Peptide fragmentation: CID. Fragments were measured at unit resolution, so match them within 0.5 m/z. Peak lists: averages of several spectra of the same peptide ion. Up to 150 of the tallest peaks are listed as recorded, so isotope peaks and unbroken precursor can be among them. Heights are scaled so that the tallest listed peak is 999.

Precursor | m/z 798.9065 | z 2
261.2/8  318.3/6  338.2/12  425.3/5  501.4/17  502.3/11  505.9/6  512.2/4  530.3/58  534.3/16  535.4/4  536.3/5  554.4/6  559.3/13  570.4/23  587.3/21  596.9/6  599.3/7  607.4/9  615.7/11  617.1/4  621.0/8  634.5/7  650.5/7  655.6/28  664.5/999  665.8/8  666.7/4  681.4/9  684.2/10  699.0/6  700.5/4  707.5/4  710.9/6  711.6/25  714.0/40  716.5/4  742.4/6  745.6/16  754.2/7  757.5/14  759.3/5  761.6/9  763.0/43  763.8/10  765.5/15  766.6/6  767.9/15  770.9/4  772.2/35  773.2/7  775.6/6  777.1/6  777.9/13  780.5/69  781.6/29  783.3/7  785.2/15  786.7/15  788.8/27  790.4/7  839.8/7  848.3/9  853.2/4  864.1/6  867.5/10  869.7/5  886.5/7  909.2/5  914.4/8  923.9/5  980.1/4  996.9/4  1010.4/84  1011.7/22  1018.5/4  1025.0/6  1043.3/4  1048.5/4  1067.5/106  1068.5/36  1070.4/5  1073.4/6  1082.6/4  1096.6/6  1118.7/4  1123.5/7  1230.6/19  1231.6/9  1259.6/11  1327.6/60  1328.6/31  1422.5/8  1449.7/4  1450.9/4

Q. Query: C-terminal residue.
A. R, arginine.

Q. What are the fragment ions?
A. 530.3 [b5] | 587.3 [b6] | 664.5 [y11(2+)] | 714.0 [y12(2+)] | 780.5 [y6-H2O] | 781.6 [y6-H2O+i] | 1010.4 [y8] | 1067.5 [y9] | 1068.5 [y9+i] | 1327.6 [y11] | 1328.6 [y11+i]

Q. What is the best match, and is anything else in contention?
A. LGVPYGPDSPLYYR (99%)

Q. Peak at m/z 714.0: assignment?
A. The peak at m/z 714.0 comes from y12(2+), that is, the last 12 residues (VPYGPDSPLYYR), charge 2+.

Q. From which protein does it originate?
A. Zinc finger protein rst2 (rst2, P78871), residues 237 to 250.

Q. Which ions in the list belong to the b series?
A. b5 and b6.

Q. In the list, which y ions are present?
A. y8, y9, y11 and y12.